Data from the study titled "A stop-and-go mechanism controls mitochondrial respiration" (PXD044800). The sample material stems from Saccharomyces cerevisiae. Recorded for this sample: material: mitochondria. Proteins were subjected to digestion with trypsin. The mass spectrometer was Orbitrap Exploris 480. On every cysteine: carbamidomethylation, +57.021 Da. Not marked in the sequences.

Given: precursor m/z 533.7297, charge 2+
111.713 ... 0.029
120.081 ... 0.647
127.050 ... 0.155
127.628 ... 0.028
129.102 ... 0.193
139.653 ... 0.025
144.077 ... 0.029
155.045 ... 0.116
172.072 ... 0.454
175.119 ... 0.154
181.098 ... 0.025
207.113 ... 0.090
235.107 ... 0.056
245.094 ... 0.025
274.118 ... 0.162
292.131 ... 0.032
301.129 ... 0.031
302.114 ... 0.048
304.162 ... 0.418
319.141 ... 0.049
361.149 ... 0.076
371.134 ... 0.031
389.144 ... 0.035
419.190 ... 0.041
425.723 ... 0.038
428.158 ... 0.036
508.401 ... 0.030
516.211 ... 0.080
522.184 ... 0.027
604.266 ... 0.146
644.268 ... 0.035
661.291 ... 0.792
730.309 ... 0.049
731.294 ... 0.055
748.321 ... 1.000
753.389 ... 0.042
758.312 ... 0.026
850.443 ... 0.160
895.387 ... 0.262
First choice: GNFSGANDER, confident, 99%
Formula: C42H63N15O18; Calculated mass: 1065.4476 Da; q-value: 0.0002; Source protein: Mitochondrial inner membrane m-AAA protease component YTA12 (YTA12, P40341); Location: 459-468; Protein's organism: Saccharomyces cerevisiae; Observed mass: 1065.445 Da; Stretches of unproven order: G1-N2, A6-N7
Explained peaks:
120.081	imm F
144.077	a2
155.045	b2-NH3
172.072	b2
175.119	y1
207.113	internal-FS-CO
235.107	internal-FS
274.118	internal-FSG-H2O
292.131	internal-FSG
301.129	b3-H2O
302.114	b3-NH3
304.162	y2
319.141	b3
389.144	b4-NH3
419.190	y3
604.266	y5
644.268	y6-NH3
661.291	y6
730.309	y7-H2O
731.294	y7-NH3
748.321	y7
895.387	y8